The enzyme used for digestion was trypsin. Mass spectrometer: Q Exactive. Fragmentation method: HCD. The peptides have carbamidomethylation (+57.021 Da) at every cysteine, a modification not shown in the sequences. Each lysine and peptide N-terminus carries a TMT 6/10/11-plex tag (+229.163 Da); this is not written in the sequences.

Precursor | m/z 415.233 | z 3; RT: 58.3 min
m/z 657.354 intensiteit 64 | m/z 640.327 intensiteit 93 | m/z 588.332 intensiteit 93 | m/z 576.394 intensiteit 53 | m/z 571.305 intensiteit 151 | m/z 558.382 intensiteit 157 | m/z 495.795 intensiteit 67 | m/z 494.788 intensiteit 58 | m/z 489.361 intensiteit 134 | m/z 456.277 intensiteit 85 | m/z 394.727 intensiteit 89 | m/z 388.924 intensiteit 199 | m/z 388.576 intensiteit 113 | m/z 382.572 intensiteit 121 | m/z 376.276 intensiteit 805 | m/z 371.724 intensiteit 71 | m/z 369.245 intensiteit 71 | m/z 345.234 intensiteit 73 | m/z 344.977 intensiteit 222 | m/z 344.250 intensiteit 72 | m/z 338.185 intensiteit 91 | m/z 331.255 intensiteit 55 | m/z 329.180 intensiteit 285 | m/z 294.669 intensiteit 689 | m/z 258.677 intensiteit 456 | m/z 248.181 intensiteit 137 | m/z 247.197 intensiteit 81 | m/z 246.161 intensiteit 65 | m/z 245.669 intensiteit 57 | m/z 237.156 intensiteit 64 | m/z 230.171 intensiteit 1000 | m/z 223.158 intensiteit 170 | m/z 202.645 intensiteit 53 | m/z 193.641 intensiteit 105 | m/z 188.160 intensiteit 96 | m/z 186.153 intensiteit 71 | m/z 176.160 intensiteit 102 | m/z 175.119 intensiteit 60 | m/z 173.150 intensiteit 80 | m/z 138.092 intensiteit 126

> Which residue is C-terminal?
R, that is, arginine.

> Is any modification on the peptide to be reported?
No, nothing to report.

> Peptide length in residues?
Length: 9 residues.

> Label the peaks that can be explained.
- y1 +R, 175.12
- b1++ +R, 193.64
- b2++ +S, 237.16
- b3 +D, 588.33
- b3++, 294.67
- b4++ +S, 338.19
- b5++ +L, 394.73
- b2-NH3, 456.28
- b3-NH3, 571.31
- b4-H2O, 657.35
- b4-H2O++, 329.18
- tag ion, 230.17

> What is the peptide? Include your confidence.
1. RSDSLSPPR, probability 90%

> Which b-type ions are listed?
b1, b2, b3, b4 and b5.

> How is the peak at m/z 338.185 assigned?
That peak, m/z 338.185, is b4++: the first 4 residues (RSDS), charge 2+.

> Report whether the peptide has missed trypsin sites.
1; cleavage was missed after R1.

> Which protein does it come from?
LIM and calponin homology domains-containing protein 1 (Limch1, Q3UH68), residues 187 to 195.